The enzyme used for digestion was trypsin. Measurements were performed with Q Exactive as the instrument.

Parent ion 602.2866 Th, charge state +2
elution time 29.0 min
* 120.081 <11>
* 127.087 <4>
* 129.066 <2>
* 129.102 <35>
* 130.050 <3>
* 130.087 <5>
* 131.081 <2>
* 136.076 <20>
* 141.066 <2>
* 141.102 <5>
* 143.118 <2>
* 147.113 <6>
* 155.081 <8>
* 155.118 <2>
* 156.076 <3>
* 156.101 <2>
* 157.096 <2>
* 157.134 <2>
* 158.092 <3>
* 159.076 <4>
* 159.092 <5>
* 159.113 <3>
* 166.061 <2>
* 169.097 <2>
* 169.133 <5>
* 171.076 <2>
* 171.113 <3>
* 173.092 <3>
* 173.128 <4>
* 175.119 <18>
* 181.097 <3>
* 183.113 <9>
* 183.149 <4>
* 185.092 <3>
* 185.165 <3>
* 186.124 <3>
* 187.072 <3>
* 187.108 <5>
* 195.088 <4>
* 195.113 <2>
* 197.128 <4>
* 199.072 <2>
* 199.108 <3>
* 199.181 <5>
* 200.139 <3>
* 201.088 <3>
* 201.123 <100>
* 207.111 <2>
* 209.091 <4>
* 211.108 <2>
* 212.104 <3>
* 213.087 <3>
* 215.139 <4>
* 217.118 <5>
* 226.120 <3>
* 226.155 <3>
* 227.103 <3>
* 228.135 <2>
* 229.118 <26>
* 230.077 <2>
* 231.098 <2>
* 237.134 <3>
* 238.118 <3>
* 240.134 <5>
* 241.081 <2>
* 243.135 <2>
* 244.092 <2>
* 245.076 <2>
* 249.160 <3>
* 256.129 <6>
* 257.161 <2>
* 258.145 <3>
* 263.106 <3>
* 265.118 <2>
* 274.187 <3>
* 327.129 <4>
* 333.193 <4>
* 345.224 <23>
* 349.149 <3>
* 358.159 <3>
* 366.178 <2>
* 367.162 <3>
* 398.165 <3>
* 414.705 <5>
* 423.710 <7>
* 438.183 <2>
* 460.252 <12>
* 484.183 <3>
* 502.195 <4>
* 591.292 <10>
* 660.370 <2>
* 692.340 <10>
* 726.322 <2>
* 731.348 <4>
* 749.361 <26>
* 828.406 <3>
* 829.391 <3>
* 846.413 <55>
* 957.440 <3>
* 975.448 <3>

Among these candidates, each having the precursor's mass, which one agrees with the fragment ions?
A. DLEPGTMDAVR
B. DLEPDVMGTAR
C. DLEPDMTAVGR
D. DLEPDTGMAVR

Answer: A, DLEPGTMDAVR.

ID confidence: secure
Peak identities: 201.123 -> a2; 846.413 -> y8; 229.118 -> b2; 749.361 -> y7; 345.224 -> y3; 175.119 -> y1; 460.252 -> y4; 591.292 -> y5; 692.340 -> y6; 155.081 -> internal-PG; 423.710 -> y8^2+; 256.129 -> internal-PGT; 414.705 -> y8-H2O^2+; 159.076 -> internal-GT; 209.091 -> internal-EP-H2O; 731.348 -> y7-H2O; 127.087 -> internal-PG-CO; 215.139 -> internal-LE-CO; 502.195 -> internal-PGTMD; 829.391 -> y8-NH3; 828.406 -> y8-H2O; 199.108 -> internal-EP-CO; 187.072 -> internal-DA; 238.118 -> internal-PGT-H2O; 171.113 -> internal-AV; 227.103 -> internal-EP; 158.092 -> y1-NH3; 957.440 -> y9-H2O; 358.159 -> b3; 274.187 -> y2; 975.448 -> y9; 143.118 -> internal-AV-CO; 366.178 -> y7-H2O^2+; 243.135 -> internal-LE; 131.081 -> internal-GT-CO; 211.108 -> b2-H2O; 257.161 -> y2-NH3; 141.066 -> internal-GT-H2O